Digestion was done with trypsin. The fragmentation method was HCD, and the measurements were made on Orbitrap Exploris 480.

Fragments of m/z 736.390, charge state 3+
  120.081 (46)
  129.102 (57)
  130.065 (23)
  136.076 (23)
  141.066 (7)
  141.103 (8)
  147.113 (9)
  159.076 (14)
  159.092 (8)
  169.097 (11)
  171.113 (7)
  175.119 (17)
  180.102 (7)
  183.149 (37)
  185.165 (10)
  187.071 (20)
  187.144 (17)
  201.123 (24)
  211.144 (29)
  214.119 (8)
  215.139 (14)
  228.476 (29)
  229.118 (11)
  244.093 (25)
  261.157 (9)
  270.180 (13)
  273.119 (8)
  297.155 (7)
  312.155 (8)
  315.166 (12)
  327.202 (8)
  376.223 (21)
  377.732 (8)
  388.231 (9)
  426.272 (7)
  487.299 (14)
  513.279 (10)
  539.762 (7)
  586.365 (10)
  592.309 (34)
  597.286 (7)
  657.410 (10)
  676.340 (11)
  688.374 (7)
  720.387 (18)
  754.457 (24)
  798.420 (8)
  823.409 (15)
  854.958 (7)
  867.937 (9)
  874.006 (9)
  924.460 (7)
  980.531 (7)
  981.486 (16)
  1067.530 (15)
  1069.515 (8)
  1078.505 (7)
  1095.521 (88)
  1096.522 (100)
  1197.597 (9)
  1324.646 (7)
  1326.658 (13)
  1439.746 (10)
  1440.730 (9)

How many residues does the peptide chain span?
Residue count: 21.

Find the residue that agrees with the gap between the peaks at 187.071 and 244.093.
The spacing of 57.022 matches glycine (G), whose residue mass is 57.021.

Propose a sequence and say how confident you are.
GEGVGVIGVIECNFLKPAYNK
Estimated probability: 0.99

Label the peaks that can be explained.
120.08,Imm-F
129.10,y1-H2O
136.08,Imm-Y
147.11,y1
159.08,a2
187.07,b2
214.12,internal GVG
244.09,b3
261.16,y2
270.18,internal GVI
327.20,internal GVIG
592.31,y5
798.42,y14 2+
854.96,y15 2+
1197.60,y10
1326.66,y11
1439.75,y12
Probably mixed in: DRLQYFTGNPLF [z=2] - y3 376.22, b4 513.28, b5 676.34, b6 823.41, b7 924.46, b8 981.49, b9 1095.52